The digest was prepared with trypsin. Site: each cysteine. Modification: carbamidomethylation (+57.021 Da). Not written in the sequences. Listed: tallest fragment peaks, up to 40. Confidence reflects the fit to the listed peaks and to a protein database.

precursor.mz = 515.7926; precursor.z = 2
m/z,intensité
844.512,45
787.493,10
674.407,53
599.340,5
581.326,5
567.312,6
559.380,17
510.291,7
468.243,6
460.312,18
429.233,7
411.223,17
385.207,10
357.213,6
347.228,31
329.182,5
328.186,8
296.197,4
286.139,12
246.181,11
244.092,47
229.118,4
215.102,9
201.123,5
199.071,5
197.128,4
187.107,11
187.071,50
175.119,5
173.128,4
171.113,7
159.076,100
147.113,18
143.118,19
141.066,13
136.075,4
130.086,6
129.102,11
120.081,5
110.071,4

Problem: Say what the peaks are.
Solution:
147.113 y1 +K
246.181 y2 +V
347.228 y3 +T
460.312 y4 +I
559.380 y5 +V
674.407 y6 +D
787.493 y7 +L
844.512 y8 +G
187.071 b2 +DA
244.092 b3 +G
129.102 y1-18
130.086 y1-17
159.076 a2
143.118 int. GL-28
171.113 int. GL
173.128 int. TV-28
187.107 int. DV-28
201.123 int. TV
215.102 int. DV
229.118 int. LD
286.139 int. GLD
328.186 int. LDV
385.207 int. GLDV
429.233 int. DVIT

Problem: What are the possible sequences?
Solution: DAGLDVITVK (99%)

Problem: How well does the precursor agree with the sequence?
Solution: The calculated m/z is 515.7926, so the error is 0.0 ppm.